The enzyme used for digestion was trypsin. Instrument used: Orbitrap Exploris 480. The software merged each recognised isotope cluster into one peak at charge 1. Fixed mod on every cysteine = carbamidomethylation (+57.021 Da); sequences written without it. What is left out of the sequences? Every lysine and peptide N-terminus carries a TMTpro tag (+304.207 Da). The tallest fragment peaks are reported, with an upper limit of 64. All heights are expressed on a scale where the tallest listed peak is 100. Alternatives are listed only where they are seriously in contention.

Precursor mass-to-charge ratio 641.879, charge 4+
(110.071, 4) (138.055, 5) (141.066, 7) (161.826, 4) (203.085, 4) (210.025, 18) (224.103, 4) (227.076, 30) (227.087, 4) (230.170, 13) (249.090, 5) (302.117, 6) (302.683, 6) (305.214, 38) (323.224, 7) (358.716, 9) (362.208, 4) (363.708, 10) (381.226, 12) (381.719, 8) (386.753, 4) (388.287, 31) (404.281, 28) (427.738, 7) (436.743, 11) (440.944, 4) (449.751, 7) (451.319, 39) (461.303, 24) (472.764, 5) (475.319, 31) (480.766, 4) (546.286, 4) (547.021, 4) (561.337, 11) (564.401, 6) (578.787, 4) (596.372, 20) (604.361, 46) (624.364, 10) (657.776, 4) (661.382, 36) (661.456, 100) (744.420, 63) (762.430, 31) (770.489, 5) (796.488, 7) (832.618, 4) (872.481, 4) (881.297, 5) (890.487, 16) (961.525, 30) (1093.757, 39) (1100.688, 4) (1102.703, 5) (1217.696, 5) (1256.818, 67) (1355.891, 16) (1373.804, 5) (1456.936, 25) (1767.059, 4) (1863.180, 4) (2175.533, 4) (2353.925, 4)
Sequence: VAEGTQAM[+15.9949]TVYKPIK
Reliability: 99%
Close rivals: -
PTMs: oxidation on M8
Formula: C97[13C]21H197N21[15N]6O32S
Explained intensity: 66%
Bonds covered: 14 of 14
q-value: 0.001
Identified fragments:
m/z 451.319: y1
m/z 564.401: y2
m/z 661.456: y3
m/z 1093.757: y4
m/z 1256.818: y5
m/z 1355.891: y6
m/z 1456.936: y7
m/z 404.281: b1
m/z 475.319: b2
m/z 604.361: b3
m/z 661.382: b4
m/z 762.430: b5
m/z 890.487: b6
m/z 961.525: b7
m/z 744.420: b5-H2O
m/z 872.481: b6-H2O
m/z 249.090: int(M[+15.9949]T)
m/z 596.372: int(YK)
m/z 796.488: int(TVYK)
m/z 305.214: whole tag